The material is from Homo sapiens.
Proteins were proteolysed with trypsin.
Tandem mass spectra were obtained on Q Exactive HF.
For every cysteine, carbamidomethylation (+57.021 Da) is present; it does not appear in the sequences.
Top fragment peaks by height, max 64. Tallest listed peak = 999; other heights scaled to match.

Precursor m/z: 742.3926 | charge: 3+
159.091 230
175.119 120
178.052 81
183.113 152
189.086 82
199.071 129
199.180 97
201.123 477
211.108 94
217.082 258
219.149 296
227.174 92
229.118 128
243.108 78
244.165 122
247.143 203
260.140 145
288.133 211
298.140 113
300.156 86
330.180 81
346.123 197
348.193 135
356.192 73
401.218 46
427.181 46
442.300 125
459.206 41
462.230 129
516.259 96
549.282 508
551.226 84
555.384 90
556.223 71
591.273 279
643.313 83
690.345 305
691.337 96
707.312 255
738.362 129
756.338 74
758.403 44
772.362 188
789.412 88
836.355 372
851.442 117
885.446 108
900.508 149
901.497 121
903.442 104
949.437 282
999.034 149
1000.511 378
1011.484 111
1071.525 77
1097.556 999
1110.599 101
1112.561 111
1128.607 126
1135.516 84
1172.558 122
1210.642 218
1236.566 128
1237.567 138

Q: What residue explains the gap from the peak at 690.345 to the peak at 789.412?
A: Between the peaks lies a gap of 99.067, matching valine (V), for which the residue mass is 99.068.

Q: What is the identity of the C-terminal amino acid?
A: The residue is arginine (R).

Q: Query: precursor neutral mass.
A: The neutral mass is 2224.156 Da, from (m/z − 1.00728) × 3.

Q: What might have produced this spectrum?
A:
1. EVSEELSLKLPPNVVEESAR (firm)

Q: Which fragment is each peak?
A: 175.12 (y1), 462.23 (y4), 591.27 (y5), 690.35 (y6), 789.41 (y7), 1000.51 (y9), 1097.56 (y10), 549.28 (y10(2+)), 1210.64 (y11), 999.03 (y18(2+)), 229.12 (b2), 1128.61 (b10), 885.45 (y8-18), 211.11 (b2-18), 298.14 (b3-18), 427.18 (b4-18), 556.22 (b5-18), 756.34 (b7-18), 1110.60 (b10-18), 201.12 (a2), 189.09 (int SE-28), 199.07 (int SE-18), 217.08 (int SE), 346.12 (int SEE), 442.30 (int LSLK), 459.21 (int SEEL)

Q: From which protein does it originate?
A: Alpha-2-macroglobulin (A2M, P01023), residues 926 to 945.

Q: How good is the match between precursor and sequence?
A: Calculation gives m/z 742.3935, hence an error of -1.2 ppm.

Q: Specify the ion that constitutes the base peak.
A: m/z 1097.556 is y10: the last 10 residues (PPNVVEESAR), charge 1+.